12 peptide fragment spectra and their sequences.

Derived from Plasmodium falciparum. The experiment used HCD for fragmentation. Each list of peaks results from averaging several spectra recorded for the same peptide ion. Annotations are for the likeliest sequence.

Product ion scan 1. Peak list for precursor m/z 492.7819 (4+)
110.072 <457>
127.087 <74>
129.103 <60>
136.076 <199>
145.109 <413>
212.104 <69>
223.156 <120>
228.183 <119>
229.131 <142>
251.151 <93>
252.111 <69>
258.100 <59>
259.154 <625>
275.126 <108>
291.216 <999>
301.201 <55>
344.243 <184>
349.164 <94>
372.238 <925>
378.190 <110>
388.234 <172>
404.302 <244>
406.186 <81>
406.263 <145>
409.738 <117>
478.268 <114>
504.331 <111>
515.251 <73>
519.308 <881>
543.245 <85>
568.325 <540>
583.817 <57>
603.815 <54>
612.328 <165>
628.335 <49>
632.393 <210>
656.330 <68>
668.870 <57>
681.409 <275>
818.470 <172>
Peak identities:
110.072	immonium H
136.076	immonium Y
145.109	whole tag
212.104	internal PN
223.156	internal HI-CO
251.151	internal HI
252.111	internal NH
259.154	b1
275.126	internal HH
291.216	y1
344.243	a2
349.164	internal PNH
372.238	b2
388.234	y2-NH3
406.186	internal GPNH
409.738	y5(2+)
478.268	y6(2+)
519.308	b3
568.325	y3
583.817	y8(2+)
603.815	y9-NH3(2+)
612.328	y9(2+)
632.393	b4
668.870	y10(2+)
681.409	y4
818.470	y5
Proposed sequence: [iTRAQ4plex]-NIFILGPNHHIYNK[iTRAQ4plex]
Certainty: firm, 99%
Cleavages seen: 11 of 13

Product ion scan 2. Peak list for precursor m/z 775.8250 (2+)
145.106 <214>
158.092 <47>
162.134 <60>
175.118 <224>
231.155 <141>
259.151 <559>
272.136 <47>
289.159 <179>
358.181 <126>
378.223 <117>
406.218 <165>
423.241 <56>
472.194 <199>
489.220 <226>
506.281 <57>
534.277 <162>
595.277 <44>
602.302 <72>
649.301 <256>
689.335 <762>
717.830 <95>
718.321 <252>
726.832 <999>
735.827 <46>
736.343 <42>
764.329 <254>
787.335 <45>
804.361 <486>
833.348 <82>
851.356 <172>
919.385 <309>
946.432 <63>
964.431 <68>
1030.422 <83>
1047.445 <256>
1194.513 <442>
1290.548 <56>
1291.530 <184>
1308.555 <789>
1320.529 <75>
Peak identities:
145.106	whole tag
158.092	y1-NH3
175.118	y1
231.155	a1
259.151	b1
272.136	y2-NH3
289.159	y2
358.181	y3-H3PO4
378.223	a2
406.218	b2
489.220	y4-H3PO4
506.281	a3
534.277	b3
602.302	y5-H3PO4
649.301	b4
689.335	y6-H3PO4
726.832	parent-H3PO4(2+)
736.343	a5
764.329	b5
804.361	y7-H3PO4
833.348	b6-H2O
851.356	b6
919.385	y8-H3PO4
946.432	b7-H2O
964.431	b7
1047.445	y9-H3PO4
1194.513	y10-H3PO4
Proposed sequence: [iTRAQ4plex]-NFQDDSIMS[Phospho]NR
Certainty: firm, 99%
Cleavages seen: 9 of 10

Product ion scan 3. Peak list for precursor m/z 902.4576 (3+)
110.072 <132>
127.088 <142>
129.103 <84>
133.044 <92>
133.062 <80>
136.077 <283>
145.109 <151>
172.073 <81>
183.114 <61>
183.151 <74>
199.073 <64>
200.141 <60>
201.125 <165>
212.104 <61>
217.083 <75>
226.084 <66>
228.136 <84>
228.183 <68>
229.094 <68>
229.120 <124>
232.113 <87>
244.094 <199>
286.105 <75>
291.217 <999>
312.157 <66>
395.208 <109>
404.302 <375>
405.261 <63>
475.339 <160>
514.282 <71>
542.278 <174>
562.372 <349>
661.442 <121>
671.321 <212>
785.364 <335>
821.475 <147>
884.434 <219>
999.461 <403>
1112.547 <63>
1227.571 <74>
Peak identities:
133.044	immonium C(cam)
136.077	immonium Y
145.109	whole tag
183.114	internal LS-H2O
199.073	internal SE-H2O
201.125	internal LS
217.083	internal SE
226.084	internal EN-H2O
229.120	internal DI
244.094	internal EN
291.217	y1
395.208	b2
404.302	y2
475.339	y3
514.282	a3
542.278	b3
562.372	y4
661.442	y5
671.321	b4
785.364	b5
821.475	y6
884.434	b6
999.461	b7
1112.547	b8
1227.571	b9
Proposed sequence: [iTRAQ4plex]-SYFENVDIDQLSESLC[Carbamidomethyl]VSAIK[iTRAQ4plex]
Certainty: firm, 99%
Cleavages seen: 14 of 20

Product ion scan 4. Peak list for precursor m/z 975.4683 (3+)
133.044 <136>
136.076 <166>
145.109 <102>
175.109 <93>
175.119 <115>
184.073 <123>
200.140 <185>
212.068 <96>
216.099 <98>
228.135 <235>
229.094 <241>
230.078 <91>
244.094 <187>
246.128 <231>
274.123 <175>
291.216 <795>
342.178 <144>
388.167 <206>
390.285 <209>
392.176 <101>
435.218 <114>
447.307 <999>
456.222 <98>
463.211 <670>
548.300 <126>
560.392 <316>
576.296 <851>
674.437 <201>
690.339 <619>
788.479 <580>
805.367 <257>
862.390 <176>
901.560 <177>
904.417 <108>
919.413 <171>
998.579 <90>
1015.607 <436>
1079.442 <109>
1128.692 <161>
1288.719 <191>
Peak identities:
133.044	immonium C(cam)
145.109	whole tag
200.140	internal IN-CO
216.099	internal DQ-CO
228.135	internal IN
229.094	internal NN
244.094	internal DQ
246.128	internal IC[Carbamidomethyl]-CO
274.123	internal IC[Carbamidomethyl]
291.216	y1
342.178	internal INN
388.167	internal C[Carbamidomethyl]IN
390.285	y2
392.176	b2
435.218	a3
447.307	y3
456.222	internal NINN
463.211	b3
548.300	a4
560.392	y4
576.296	b4
674.437	y5
690.339	b5
788.479	y6
901.560	y7
998.579	y8-NH3
1015.607	y8
1128.692	y9
1288.719	y10
Proposed sequence: [iTRAQ4plex]-SC[Carbamidomethyl]AINNGGC[Carbamidomethyl]SDDQIC[Carbamidomethyl]ININNIGVK[iTRAQ4plex]
Certainty: firm, 99%
Cleavages seen: 14 of 23

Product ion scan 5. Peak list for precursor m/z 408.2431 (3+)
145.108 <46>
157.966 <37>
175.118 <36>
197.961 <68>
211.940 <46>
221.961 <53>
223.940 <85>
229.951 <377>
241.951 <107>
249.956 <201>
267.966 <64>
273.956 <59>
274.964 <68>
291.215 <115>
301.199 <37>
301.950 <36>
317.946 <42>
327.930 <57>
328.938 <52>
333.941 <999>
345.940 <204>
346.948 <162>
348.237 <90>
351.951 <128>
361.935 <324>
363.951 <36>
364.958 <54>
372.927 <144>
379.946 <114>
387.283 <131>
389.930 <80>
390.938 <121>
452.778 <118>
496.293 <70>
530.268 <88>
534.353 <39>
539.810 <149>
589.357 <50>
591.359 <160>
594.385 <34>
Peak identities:
145.108	whole tag
175.118	y1
452.778	y6(2+)
496.293	y7(2+)
530.268	b4
594.385	y3
Proposed sequence: [iTRAQ4plex]-SSPNVFK[iTRAQ4plex]R
Certainty: good, 90%
Cleavages seen: 5 of 7

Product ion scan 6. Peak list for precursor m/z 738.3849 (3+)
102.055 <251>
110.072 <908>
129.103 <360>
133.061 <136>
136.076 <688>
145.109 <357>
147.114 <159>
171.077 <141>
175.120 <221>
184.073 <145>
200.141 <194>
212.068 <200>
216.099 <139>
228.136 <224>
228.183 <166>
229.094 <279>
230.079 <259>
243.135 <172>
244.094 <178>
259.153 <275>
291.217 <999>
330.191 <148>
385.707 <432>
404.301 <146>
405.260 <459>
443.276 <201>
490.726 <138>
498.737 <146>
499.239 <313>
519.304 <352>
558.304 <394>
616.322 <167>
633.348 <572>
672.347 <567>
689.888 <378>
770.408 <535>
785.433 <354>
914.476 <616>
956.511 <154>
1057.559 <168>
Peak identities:
102.055	immonium E
110.072	immonium H
145.109	whole tag
200.141	internal NL-CO
228.136	internal NL
229.094	internal NN
230.079	internal DN
243.135	internal LE
259.153	b1
291.217	y1
330.191	b2
385.707	y5(2+)
405.260	y2
443.276	b3
519.304	y3
558.304	b4
616.322	y4-NH3
633.348	y4
672.347	b5
770.408	y5
785.433	b6
914.476	b7
956.511	y7
1057.559	y8
Proposed sequence: [iTRAQ4plex]-NALDNLELETSVHNNNK[iTRAQ4plex]
Certainty: firm, 99%
Cleavages seen: 14 of 16

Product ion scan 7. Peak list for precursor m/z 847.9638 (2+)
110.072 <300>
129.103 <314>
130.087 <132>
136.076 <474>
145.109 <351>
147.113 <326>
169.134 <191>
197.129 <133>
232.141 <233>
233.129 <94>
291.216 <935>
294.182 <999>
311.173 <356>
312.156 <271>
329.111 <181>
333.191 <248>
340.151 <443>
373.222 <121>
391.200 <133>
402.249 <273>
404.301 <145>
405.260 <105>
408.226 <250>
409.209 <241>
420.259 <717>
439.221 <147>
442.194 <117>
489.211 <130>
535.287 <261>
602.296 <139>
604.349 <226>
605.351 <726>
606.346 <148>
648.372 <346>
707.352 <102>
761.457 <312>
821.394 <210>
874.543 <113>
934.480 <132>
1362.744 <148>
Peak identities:
136.076	immonium Y
145.109	whole tag
232.141	b1
291.216	y1
333.191	b2
402.249	a3
420.259	y2
489.211	internal PYNN
535.287	y3
602.296	internal PYNNI
648.372	y4
707.352	b5
761.457	y5
821.394	b6
874.543	y6
934.480	b7
1362.744	y10
Proposed sequence: [iTRAQ4plex]-STPYNNIILDEK[iTRAQ4plex]
Certainty: firm, 99%
Cleavages seen: 9 of 11

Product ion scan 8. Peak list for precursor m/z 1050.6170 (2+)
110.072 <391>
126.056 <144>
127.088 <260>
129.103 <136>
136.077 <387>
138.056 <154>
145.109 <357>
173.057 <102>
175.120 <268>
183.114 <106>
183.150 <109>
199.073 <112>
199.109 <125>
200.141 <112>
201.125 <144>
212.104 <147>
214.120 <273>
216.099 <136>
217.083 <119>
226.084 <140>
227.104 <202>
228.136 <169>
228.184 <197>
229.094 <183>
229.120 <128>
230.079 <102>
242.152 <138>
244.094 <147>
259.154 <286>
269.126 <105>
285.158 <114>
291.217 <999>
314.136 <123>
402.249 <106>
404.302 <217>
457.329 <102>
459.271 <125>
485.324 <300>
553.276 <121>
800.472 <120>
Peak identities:
145.109	whole tag
259.154	b1
291.217	y1
404.302	y2
457.329	a3
485.324	b3
800.472	b6
Proposed sequence: [iTRAQ4plex]-NLIISDINNITLNNIK[iTRAQ4plex]
Certainty: good, 90%
Cleavages seen: 5 of 15

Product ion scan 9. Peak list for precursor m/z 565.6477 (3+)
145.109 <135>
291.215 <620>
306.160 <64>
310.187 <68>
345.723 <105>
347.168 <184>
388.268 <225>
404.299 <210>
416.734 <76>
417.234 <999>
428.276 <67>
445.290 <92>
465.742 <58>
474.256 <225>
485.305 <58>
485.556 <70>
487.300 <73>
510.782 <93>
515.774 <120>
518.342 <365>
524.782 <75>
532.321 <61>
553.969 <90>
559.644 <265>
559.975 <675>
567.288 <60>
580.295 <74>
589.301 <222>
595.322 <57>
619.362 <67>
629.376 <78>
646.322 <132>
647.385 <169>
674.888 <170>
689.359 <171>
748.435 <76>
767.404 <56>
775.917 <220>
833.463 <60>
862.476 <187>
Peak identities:
145.109	whole tag
291.215	y1
310.187	b3(2+)
347.168	b2
404.299	y2
417.234	b5(2+)
465.742	b6-NH3(2+)
474.256	b6(2+)
487.300	internal DK[iTRAQ4plex]V
515.774	b7-H2O(2+)
518.342	y3
524.782	b7(2+)
559.644	parent-H2O(3+)
559.975	parent-NH3(3+)
580.295	b8-H2O(2+)
589.301	b8(2+)
619.362	b3
629.376	y4-H2O
646.322	b9(2+)
647.385	y4
674.888	y9(2+)
748.435	y5
833.463	b5
862.476	y6
Proposed sequence: [iTRAQ4plex]-SDK[iTRAQ4plex]VDNTENIK[iTRAQ4plex]
Certainty: firm, 99%
Cleavages seen: 8 of 10

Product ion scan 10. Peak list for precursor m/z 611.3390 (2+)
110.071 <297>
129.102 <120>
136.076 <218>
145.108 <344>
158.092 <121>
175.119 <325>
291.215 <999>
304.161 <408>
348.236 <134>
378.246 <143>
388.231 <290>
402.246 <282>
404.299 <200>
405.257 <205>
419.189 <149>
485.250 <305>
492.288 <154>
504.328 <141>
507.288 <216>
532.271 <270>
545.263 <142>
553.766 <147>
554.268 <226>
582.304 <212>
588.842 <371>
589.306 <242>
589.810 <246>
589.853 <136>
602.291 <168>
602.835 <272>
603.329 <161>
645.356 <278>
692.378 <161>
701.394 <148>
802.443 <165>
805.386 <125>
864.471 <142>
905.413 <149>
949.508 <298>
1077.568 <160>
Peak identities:
145.108	whole tag
158.092	y1-NH3
175.119	y1
388.231	y3
701.394	y6
802.443	y7
949.508	y8
Proposed sequence: [iTRAQ4plex]-QFTAIENVR
Certainty: firm, 99%
Cleavages seen: 5 of 8

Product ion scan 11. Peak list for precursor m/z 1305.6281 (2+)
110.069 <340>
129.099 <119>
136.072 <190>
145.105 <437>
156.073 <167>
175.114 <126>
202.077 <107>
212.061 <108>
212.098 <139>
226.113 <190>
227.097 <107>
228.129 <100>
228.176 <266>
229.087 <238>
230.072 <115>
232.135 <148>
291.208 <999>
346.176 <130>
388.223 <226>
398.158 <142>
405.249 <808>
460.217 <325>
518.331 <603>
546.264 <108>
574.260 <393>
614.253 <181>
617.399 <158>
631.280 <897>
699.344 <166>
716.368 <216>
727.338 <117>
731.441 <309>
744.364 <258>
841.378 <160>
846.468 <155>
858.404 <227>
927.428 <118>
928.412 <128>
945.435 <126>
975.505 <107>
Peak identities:
145.105	whole tag
202.077	internal NS
228.129	internal IN
229.087	internal NN
230.072	internal DN
232.135	b1
291.208	y1
346.176	b2
388.223	y2-NH3
405.249	y2
460.217	b3
518.331	y3
546.264	a4
574.260	b4
614.253	b5-NH3
617.399	y4
631.280	b5
716.368	a6
727.338	b6-NH3
731.441	y5
744.364	b6
841.378	b7-NH3
846.468	y6
858.404	b7
927.428	b8-H2O
928.412	b8-NH3
945.435	b8
975.505	y7
Proposed sequence: [iTRAQ4plex]-SNNNGINSMMNNSLEDNVLNK[iTRAQ4plex]
Certainty: firm, 99%
Cleavages seen: 15 of 20

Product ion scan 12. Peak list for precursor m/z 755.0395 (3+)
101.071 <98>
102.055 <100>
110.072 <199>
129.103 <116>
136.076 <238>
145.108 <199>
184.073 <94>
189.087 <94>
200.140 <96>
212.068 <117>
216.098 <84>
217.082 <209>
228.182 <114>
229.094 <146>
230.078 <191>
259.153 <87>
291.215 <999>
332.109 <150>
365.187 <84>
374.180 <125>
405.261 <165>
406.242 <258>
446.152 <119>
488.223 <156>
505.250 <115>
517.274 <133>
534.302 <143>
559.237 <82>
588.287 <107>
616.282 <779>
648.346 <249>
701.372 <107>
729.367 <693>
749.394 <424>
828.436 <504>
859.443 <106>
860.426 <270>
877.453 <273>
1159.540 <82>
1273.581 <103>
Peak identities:
101.071	immonium Q
102.055	immonium E
145.108	whole tag
189.087	internal SE-CO
216.098	internal TN
217.082	internal SE
230.078	internal DN
259.153	b1
291.215	y1
332.109	internal SED
374.180	b2
406.242	y2
446.152	internal SEDN
488.223	b3
517.274	y3-NH3
534.302	y3
588.287	a4
616.282	b4
648.346	y4
701.372	a5
729.367	b5
749.394	y5
828.436	b6
859.443	y6-H2O
860.426	y6-NH3
877.453	y6
1159.540	b9
1273.581	b10
Proposed sequence: [iTRAQ4plex]-NDNQLVSEDNIQTNQDK[iTRAQ4plex]
Certainty: firm, 99%
Cleavages seen: 14 of 16